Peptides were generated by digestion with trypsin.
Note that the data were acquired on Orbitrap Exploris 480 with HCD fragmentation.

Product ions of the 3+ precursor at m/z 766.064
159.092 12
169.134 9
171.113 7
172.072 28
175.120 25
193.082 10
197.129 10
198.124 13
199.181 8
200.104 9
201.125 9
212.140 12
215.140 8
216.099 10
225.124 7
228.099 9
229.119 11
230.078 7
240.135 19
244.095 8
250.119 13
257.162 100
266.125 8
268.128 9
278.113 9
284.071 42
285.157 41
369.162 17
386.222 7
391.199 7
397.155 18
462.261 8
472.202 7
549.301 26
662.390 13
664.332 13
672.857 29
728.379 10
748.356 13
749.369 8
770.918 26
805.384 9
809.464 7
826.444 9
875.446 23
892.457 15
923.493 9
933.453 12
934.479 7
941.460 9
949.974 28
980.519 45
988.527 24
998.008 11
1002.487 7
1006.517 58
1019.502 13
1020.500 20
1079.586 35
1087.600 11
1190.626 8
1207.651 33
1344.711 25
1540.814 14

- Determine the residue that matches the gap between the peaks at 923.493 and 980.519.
  Difference 57.026, in line with glycine (G) (residue mass 57.021).

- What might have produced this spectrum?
    (+57.02)-NLLDNEPVHQVGNFISSSLR - fairly confident, 85%

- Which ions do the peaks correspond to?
  257.162 = a2, 1006.517 = y18++, 980.519 = y9, 285.157 = b2, 1079.586 = y10, 1207.651 = y11, 672.857 = y12++, 949.974 = y17++, 172.072 = b1, 770.918 = y14++, 549.301 = y5, 175.120 = y1, 1344.711 = y12, 892.457 = y16++, 1540.814 = y14, 662.390 = y6, 229.119 = LD internal, 998.008 = y18-NH3++, 216.099 = NE-CO internal, 197.129 = PV internal, 268.128 = b2-NH3, 923.493 = y8, 941.460 = y17-NH3++, 201.125 = IS internal, 169.134 = PV-CO internal, 1190.626 = y11-NH3, 266.125 = HQ internal, 244.095 = NE internal, 809.464 = y7, 472.202 = LDNE internal, 230.078 = DN internal

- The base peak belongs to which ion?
  What appears at m/z 257.162 is a2, namely the first 2 residues (NL), charge 1+, minus CO.

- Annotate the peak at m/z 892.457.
  The m/z 892.457 peak is y16++, meaning the last 16 residues (NEPVHQVGNFISSSLR), charge 2+.